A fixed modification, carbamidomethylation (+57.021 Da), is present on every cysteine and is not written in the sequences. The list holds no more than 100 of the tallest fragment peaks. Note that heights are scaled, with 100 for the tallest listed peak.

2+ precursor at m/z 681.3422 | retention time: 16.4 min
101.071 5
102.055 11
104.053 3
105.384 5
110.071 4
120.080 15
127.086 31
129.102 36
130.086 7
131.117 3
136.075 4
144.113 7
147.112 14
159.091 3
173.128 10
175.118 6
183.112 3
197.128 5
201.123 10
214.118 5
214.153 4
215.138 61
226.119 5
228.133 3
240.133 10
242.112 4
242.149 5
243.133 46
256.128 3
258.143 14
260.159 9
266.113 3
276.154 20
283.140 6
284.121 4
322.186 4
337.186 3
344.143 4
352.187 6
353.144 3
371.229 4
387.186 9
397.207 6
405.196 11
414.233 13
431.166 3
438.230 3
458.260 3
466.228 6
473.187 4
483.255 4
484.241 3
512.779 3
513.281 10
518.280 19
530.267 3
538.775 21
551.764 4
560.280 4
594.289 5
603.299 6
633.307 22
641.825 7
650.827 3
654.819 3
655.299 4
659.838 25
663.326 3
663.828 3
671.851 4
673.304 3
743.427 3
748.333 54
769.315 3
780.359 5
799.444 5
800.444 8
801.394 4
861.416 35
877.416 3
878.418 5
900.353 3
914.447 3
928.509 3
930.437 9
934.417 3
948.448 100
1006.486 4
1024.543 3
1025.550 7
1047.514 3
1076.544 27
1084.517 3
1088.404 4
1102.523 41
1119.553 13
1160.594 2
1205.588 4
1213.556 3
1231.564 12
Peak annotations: 147.112 [y1]; 276.154 [y2]; 405.196 [y3]; 518.280 [y4]; 633.307 [y5]; 748.333 [y6]; 861.416 [y7]; 948.448 [y8]; 1119.553 [y9]; 560.280 [y9^2+]; 243.133 [b2]; 414.233 [b3]; 129.102 [y1-H2O]; 130.086 [y1-NH3]; 258.143 [y2-H2O]; 387.186 [y3-H2O]; 930.437 [y8-H2O]; 1102.523 [y9-NH3]; 551.764 [y9-NH3^2+]; 1231.564 [y10-NH3]; 397.207 [b3-NH3]; 483.255 [b4-H2O]; 484.241 [b4-NH3]; 215.138 [a2]; 173.128 [int SI-CO]; 183.112 [int SI-H2O]; 201.123 [int SI]; 344.143 [int IDD]; 473.187 [int DDLE]; 102.055 [Imm-E]
Leading candidate: LEK(carb)SIDDLEEK (high)
Modified residues: carbamylation on K3
Chemical formula: C57H96N14O24
Precursor mass error: -1.7 ppm
Matched intensity: 60%
Measured neutral mass: 1360.670 Da
Order not shown by the fragments: L1-E2

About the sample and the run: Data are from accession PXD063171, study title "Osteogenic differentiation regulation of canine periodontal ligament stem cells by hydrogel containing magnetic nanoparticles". Sample source (organism): Canis lupus lupus. Proteins extracted in urea/TEAB with protease inhibitor (EasyPep kit), reduced with TCEP, alkylated with iodoacetamide, digested 3 h, cleaned up, dried and resuspended in 0.1% formic acid; analysed on a Q Exactive. Experimental condition: material: periodontal ligament stem cells. Digestion was done with trypsin. Source instrument: Q Exactive.